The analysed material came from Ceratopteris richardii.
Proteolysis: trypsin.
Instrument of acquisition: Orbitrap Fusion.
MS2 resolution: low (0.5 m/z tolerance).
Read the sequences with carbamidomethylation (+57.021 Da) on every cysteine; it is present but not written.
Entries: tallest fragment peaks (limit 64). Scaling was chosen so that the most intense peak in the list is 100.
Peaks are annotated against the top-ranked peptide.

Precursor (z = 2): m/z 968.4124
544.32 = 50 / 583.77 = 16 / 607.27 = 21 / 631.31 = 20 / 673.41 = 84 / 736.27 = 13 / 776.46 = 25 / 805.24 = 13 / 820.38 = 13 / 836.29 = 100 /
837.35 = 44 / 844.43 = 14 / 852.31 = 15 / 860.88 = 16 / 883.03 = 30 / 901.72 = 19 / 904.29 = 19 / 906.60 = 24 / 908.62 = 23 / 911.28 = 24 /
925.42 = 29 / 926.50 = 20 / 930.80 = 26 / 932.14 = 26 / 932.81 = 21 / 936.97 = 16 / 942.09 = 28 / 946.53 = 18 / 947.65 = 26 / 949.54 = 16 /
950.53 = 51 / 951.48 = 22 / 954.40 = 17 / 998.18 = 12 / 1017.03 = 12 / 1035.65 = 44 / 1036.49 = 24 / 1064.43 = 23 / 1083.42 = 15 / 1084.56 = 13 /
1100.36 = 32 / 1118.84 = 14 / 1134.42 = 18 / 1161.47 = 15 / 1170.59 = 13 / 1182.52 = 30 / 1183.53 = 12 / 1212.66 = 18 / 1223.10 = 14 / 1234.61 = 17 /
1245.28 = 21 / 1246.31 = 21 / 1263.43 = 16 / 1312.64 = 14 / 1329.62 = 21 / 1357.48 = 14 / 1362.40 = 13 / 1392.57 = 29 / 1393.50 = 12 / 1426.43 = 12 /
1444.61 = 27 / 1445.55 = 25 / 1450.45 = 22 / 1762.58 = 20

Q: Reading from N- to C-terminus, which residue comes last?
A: R (arginine).

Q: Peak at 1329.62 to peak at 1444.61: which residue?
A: The distance between the peaks is 114.99, which fits the residue mass of aspartate (D), 115.03.

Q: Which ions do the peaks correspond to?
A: 544.32 y5, 673.41 y6, 836.29 y7, 1035.65 y9, 1182.52 y10, 1329.62 y11, 1444.61 y12, 844.43 y14²⁺, 607.27 b5, 1100.36 b9, 1263.43 b10, 1392.57 b11, 736.27 b6-H2O, 954.40 b8-H2O, 1083.42 b9-NH3, 837.35 y7 isotope, 1036.49 y9 isotope, 1183.53 y10 isotope, 1393.50 b11 isotope, 1445.55 y12 isotope

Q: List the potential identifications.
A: TFNEDFM(+15.99)AQYEGPQSR
Match probability: 0.99
Competing matches: nothing close

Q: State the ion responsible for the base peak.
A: Ion y7 is the peak at m/z 836.29: the last 7 residues (YEGPQSR), charge 1+.

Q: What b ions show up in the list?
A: b5, b9, b10 and b11.

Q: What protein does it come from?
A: Aminotransferase class I/classII large domain-containing protein (KP509_25G051100, A0A8T2RS63), residues 464 to 479.

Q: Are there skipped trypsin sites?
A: Count: 0.